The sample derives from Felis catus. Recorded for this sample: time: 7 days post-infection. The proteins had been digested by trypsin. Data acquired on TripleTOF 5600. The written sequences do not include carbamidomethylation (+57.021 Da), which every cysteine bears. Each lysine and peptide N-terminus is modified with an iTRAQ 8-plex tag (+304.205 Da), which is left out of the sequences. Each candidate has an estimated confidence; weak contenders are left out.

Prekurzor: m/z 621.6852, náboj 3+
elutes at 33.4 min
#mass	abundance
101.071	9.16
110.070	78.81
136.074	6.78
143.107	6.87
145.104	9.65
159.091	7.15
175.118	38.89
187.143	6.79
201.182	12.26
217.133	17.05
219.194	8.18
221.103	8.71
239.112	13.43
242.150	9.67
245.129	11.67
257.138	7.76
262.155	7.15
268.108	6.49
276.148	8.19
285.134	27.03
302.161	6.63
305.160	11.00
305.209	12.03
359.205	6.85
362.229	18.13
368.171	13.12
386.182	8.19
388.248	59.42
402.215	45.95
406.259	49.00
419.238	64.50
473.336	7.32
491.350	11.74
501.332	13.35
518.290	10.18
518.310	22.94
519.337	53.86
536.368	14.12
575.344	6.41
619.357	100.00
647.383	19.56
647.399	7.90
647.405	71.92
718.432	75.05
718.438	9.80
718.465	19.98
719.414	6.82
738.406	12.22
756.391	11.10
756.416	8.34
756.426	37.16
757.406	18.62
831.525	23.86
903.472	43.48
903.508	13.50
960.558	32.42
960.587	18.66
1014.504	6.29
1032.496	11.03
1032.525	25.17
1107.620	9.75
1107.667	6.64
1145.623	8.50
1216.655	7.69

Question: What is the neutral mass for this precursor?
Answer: Multiplying (m/z − 1.00728) by 3 gives a neutral mass of 1862.034 Da.

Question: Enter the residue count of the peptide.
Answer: Its length is 13 residues.

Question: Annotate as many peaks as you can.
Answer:
y5	619.357
imm. H	110.070
b3	647.405
y3	419.238
b2	519.337
b1	406.259
y3-NH3	402.215
y7	903.472
y1	175.118
b6	960.558
int FH	285.134
y8	1032.525
b5	831.525
y4	518.310
int PF-CO	217.133
int HT	239.112
b2-H2O	501.332
int FHT-H2O	368.171
y6-H2O	738.406
cleaved tag	305.209
a2	491.350
int PF	245.129
y2-NH3	305.160
b4	718.438
b7	1107.620
int LQ	242.150
imm. Q	101.071
int HT-H2O	221.103
y9	1145.623
y6	756.416
int FHT	386.182
int FH-CO	257.138
y10	1216.655
y8-H2O	1014.504

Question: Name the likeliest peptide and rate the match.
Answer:
- TLQALEFHTVPFR 99%

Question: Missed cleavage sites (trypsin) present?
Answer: No site was missed.

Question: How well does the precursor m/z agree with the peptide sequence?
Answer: That is an error of -1.0 ppm, since the calculated m/z is 621.6859.

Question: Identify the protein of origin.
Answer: Galectin-3-binding protein (LGALS3BP, A0ABI7Y9R3), residues 379 to 391.